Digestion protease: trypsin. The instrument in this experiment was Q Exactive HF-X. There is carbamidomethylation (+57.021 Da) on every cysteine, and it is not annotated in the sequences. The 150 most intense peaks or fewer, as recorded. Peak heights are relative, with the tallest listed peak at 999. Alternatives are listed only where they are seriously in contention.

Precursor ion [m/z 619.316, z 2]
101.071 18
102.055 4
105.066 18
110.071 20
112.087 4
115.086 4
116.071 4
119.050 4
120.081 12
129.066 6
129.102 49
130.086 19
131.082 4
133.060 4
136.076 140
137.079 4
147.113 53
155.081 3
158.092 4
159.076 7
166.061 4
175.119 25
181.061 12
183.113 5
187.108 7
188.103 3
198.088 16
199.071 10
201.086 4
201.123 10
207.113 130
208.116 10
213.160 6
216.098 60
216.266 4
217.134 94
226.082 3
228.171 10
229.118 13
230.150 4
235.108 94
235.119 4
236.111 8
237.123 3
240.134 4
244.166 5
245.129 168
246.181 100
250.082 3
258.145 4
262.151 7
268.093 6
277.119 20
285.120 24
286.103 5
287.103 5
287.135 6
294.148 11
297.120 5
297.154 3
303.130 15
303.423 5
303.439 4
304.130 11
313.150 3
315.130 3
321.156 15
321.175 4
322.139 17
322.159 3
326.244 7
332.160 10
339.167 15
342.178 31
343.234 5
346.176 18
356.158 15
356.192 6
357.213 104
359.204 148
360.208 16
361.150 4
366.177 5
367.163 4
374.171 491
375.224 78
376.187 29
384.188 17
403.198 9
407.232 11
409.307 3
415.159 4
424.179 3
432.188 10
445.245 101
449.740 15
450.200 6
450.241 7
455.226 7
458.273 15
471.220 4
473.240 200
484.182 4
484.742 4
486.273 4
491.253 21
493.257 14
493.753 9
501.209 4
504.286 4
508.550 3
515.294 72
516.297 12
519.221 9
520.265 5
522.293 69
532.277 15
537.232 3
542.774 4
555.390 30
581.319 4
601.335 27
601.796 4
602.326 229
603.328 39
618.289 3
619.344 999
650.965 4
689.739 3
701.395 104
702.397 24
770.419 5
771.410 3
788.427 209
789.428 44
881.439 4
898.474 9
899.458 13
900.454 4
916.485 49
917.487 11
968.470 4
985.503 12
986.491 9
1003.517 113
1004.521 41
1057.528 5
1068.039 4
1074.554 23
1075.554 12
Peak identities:
  175.119 y1
  701.395 y6
  788.427 y7
  916.485 y8
  1003.517 y9
  1074.554 y10
  235.108 b2
  322.139 b3
  450.200 b4
  537.232 b5
  158.092 y1-NH3
  356.192 y3-NH3
  770.419 y7-H2O
  898.474 y8-H2O
  899.458 y8-NH3
  449.740 y8-H2O++
  985.503 y9-H2O
  986.491 y9-NH3
  493.257 y9-H2O++
  1057.528 y10-NH3
  432.188 b4-H2O
  519.221 b5-H2O
  207.113 a2
  294.148 a3
  285.120 int SQS-H2O
  287.135 int ASQ
  303.130 int SQS
  101.071 immonium Q
  112.087 immonium R-NH3
  136.076 immonium Y
  137.079 immonium Y isotope
  208.116 a2 isotope
  236.111 b2 isotope
  450.241 y8-H2O++ isotope
  702.397 y6 isotope
  789.428 y7 isotope
  900.454 y8-NH3 isotope
  917.487 y8 isotope
  1004.521 y9 isotope
  1075.554 y10 isotope
Top hit: YASQSLQSTPR, very likely, 90%
Formula: C52H84N16O19; Calculated monoisotopic mass: 1236.6099 Da; Share of listed intensity explained: 25%; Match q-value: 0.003; Measured neutral mass: 1236.617 Da; Order not shown by the fragments: L6-P10